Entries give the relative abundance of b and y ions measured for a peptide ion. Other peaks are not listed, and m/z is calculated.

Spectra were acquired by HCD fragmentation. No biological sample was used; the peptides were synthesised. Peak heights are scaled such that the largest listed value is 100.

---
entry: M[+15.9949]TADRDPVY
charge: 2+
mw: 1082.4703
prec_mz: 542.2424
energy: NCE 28
mz: [182.081, 249.090, 281.150, 320.127, 353.645, 378.202, 382.682, 402.171, 435.154, 451.705, 493.229, 591.255, 649.330, 706.282, 764.357, 803.335, 835.394, 902.404, 936.442]
abundance: [100, 29, 12, 5, 35, 11, 3, 81, 1, 41, 3, 3, 5, 53, 22, 78, 58, 100, 16]
ann: ["y(1)", "b(2)", "y(2)", "b(3)", "b(6)²⁺", "y(3)", "y(6)²⁺", "b(7)²⁺", "b(4)", "b(8)²⁺", "y(4)", "b(5)", "y(5)", "b(6)", "y(6)", "b(7)", "y(7)", "b(8)", "y(8)"]

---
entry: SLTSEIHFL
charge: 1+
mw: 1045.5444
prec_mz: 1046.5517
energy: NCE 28
mz: [279.170, 302.171, 416.229, 518.246, 529.313, 631.330, 745.388, 768.389, 846.436, 915.457]
abundance: [5, 4, 100, 24, 18, 16, 10, 89, 5, 73]
ann: ["y(2)", "b(3)", "y(3)", "b(5)", "y(4)", "b(6)", "y(6)", "b(7)", "y(7)", "b(8)"]

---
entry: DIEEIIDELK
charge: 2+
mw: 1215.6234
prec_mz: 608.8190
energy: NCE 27
mz: [147.113, 229.118, 260.197, 309.179, 358.161, 365.721, 389.239, 487.203, 494.763, 504.266, 551.306, 600.288, 617.350, 713.372, 730.435, 828.399, 859.477, 957.441, 988.520, 1101.604]
abundance: [6, 60, 9, 1, 24, 5, 7, 27, 4, 36, 1, 11, 55, 2, 40, 1, 49, 1, 100, 1]
ann: ["y(1)", "b(2)", "y(2)", "y(5)²⁺", "b(3)", "y(6)²⁺", "y(3)", "b(4)", "y(8)²⁺", "y(4)", "y(9)²⁺", "b(5)", "y(5)", "b(6)", "y(6)", "b(7)", "y(7)", "b(8)", "y(8)", "y(9)"]

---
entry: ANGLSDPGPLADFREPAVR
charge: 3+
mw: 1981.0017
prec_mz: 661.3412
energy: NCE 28
mz: [175.119, 186.087, 243.109, 356.193, 437.748, 442.277, 530.780, 558.252, 635.849, 664.359, 712.886, 770.399, 813.915, 870.457, 874.489, 898.968]
abundance: [1, 5, 10, 2, 7, 2, 1, 1, 2, 4, 100, 9, 35, 4, 2, 12]
ann: ["y(1)", "b(2)", "b(3)", "b(4)", "y(7)²⁺", "y(4)", "y(9)²⁺", "b(6)", "y(11)²⁺", "y(12)²⁺", "y(13)²⁺", "y(14)²⁺", "y(15)²⁺", "y(16)²⁺", "y(7)", "y(17)²⁺"]

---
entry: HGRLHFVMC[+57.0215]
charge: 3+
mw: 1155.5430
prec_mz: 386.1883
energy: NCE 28
mz: [179.048, 195.088, 301.169, 310.089, 351.189, 374.704, 424.238, 464.273, 489.758, 601.332, 748.400, 847.469]
abundance: [60, 1, 34, 5, 2, 100, 51, 2, 3, 17, 7, 2]
ann: ["y(1)", "b(2)", "b(5)²⁺", "y(2)", "b(3)", "b(6)²⁺", "b(7)²⁺", "b(4)", "b(8)²⁺", "b(5)", "b(6)", "b(7)"]

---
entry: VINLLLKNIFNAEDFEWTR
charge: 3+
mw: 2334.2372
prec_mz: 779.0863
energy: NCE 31
mz: [175.119, 213.160, 276.167, 327.203, 369.682, 440.287, 454.800, 462.246, 553.371, 591.289, 666.455, 677.416, 738.357, 794.550, 835.402, 853.384, 891.944, 908.593, 948.486, 982.427, 1005.028, 1021.677, 1053.464, 1062.050, 1167.506, 1168.745, 1314.575, 1427.659, 1541.702, 1669.797]
abundance: [19, 59, 16, 86, 4, 42, 7, 40, 27, 33, 11, 6, 63, 9, 27, 100, 27, 33, 19, 75, 10, 35, 66, 52, 83, 9, 39, 13, 20, 7]
ann: ["y(1)", "b(2)", "y(2)", "b(3)", "y(5)²⁺", "b(4)", "b(8)²⁺", "y(3)", "b(5)", "y(4)", "b(6)", "b(12)²⁺", "y(5)", "b(7)", "y(13)²⁺", "y(6)", "y(14)²⁺", "b(8)", "y(15)²⁺", "y(7)", "y(16)²⁺", "b(9)", "y(8)", "y(17)²⁺", "y(9)", "b(10)", "y(10)", "y(11)", "y(12)", "y(13)"]

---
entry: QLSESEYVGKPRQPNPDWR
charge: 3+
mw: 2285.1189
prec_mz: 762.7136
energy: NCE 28
mz: [175.119, 242.150, 361.198, 583.297, 675.855, 725.389, 806.921, 871.442, 914.958, 963.471, 979.479, 1022.995, 1079.537]
abundance: [7, 16, 100, 22, 25, 15, 19, 14, 25, 9, 16, 84, 7]
ann: ["y(1)", "b(2)", "y(2)", "y(9)²⁺", "y(11)²⁺", "y(12)²⁺", "y(13)²⁺", "y(14)²⁺", "y(15)²⁺", "b(17)²⁺", "y(16)²⁺", "y(17)²⁺", "y(18)²⁺"]

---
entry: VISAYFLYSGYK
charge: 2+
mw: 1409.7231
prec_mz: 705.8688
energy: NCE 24
mz: [147.113, 213.160, 300.192, 310.176, 367.198, 371.229, 454.230, 520.758, 534.292, 599.793, 617.293, 656.335, 730.377, 877.445, 1040.509, 1198.578]
abundance: [11, 86, 10, 5, 4, 7, 9, 5, 6, 5, 20, 13, 22, 44, 22, 100]
ann: ["y(1)", "b(2)", "b(3)", "y(2)", "y(3)", "b(4)", "y(4)", "y(8)²⁺", "b(5)", "y(10)²⁺", "y(5)", "y(11)²⁺", "y(6)", "y(7)", "y(8)", "y(10)"]